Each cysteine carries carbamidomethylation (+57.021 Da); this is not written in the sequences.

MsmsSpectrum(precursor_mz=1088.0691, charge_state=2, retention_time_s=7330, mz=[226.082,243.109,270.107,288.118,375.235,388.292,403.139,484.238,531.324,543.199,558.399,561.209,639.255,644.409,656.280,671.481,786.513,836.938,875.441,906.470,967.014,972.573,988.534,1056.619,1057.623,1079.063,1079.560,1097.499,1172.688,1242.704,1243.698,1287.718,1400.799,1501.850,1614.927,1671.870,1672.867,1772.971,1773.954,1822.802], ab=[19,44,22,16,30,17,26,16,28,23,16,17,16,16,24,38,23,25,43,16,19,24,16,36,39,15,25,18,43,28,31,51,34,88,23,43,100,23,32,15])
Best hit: NQCGTITLDSLADDLGILKK, high
Modifications: only the fixed ones | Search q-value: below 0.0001 | Protein match: Uncharacterized protein (NEMVEDRAFT_v1g247874, A7SX05) | Taxon: Nematostella vectensis | Neutral mass: 2174.124 Da | Residues whose order the peaks leave open: N1-Q2, G4-T5, S10-L11, A12-D13, G16-I17, L18-K20
Ion assignments: 226.082 is b2-17; 243.109 is b2; 388.292 is y3; 403.139 is b3; 543.199 is b5-18; 558.399 is y5; 561.209 is b5; 656.280 is b6-18; 671.481 is y6; 786.513 is y7; 967.014 is y18(2+); 972.573 is y9; 1079.063 is p-18(2+); 1079.560 is p-17(2+); 1172.688 is y11; 1287.718 is y12; 1400.799 is y13; 1501.850 is y14; 1614.927 is y15

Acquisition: Derived from Nematostella vectensis. The digest was prepared with trypsin. Precursors were fragmented using HCD; instrument: Q Exactive.